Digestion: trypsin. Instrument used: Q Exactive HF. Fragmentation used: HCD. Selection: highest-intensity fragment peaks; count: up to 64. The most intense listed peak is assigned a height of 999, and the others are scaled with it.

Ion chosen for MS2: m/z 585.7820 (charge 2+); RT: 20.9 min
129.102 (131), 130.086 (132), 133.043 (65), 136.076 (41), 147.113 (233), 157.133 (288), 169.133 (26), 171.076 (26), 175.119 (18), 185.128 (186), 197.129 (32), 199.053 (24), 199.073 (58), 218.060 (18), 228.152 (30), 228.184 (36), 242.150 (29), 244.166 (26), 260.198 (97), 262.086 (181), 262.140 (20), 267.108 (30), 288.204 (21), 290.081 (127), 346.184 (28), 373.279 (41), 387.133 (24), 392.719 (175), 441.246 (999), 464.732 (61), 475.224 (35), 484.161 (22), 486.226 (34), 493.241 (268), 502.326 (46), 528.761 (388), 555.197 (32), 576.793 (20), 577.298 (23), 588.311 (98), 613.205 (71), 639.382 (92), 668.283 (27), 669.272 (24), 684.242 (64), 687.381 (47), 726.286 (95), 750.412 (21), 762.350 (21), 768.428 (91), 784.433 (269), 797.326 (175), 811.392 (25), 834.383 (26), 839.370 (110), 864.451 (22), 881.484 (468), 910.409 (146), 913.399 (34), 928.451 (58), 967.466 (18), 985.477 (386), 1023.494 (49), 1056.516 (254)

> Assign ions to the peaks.
y1	175.119
y3	346.184
y4	475.224
y5	588.311
y6	687.381
y7	784.433
y7^2	392.719
y8	881.484
y8^2	441.246
b2	290.081
b3	387.133
y8-NH3	864.451
a1	133.043
a2	262.086

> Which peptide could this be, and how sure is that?
C(+57.02)EPPVLENGR
Probability correct: 99%
Close rivals: none
Probably mixed in: IAGC(+57.02)EHELLK (2+), giving y1 147.113, b2 185.128, b3 242.150, y2 260.198, y3 373.279, y4 502.326, y5 639.382, b6 668.283, y6 768.428, b7 797.326, b8 910.409, y7 928.451, y8 985.477, b9 1023.494, y9 1056.516